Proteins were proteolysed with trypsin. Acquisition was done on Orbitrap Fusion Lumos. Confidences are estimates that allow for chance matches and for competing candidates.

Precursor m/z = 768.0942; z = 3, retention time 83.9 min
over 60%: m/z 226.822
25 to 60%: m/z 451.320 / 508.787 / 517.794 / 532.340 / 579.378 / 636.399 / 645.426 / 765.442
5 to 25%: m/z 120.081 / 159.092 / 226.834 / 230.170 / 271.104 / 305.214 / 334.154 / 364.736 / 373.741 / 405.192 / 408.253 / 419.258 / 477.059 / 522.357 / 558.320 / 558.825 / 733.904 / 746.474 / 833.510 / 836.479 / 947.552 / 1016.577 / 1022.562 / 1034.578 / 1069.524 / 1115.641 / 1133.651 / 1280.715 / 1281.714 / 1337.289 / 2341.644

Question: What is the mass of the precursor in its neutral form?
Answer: Subtract 1.00728 from the m/z and multiply the result by 3: 2301.261 Da.

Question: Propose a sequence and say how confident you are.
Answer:
1. [TMTpro]-NLLTSNSVFWAEGGAK[TMTpro] (99%)

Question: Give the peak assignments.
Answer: {"y1": 451.320, "y2": 522.357, "y3": 579.378, "y4": 636.399, "y5": 765.442, "y6": 836.479, "y7": 1022.562, "b1": 419.258, "b2": 532.340, "b3": 645.426, "b4": 746.474, "b5": 833.510, "b6": 947.552, "b7": 1034.578, "b8": 1133.651, "b9": 1280.715, "b7-H2O": 1016.577, "b8-H2O": 1115.641, "int(FW)": 334.154, "int(FWA)": 405.192, "immonium F": 120.081, "immonium W": 159.092, "whole tag": 305.214, "b9 M+1": 1281.714}